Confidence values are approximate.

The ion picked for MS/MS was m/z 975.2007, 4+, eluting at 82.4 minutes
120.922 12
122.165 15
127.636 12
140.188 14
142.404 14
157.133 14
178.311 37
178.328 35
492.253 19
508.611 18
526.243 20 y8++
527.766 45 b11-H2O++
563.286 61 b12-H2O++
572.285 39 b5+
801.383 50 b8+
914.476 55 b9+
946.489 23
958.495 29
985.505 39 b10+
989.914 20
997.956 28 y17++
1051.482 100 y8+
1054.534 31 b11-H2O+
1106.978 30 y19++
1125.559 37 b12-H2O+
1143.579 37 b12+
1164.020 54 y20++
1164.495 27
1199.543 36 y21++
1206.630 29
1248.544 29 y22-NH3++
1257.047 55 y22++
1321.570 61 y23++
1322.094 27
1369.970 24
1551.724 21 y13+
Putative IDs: {"SYLAHSAAIASALEDANSMQTDVESGVQPLEAC(+125.05)HEK": "probable"}
Theoretical neutral mass: 3896.7833 Da; Precursor mass error: -2.5 ppm; Backbone bonds with an ion: 13 of 35; Precursor neutral mass: 3896.774 Da

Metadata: Organisms in this study: Yarrowia lipolytica and Rhodotorula toruloides. Experimental condition: strain: IFO0880; material: cells; method: label-free data-dependent acquisition, Orbitrap Fusion Lumos. Protease: trypsin. Fragmented by HCD.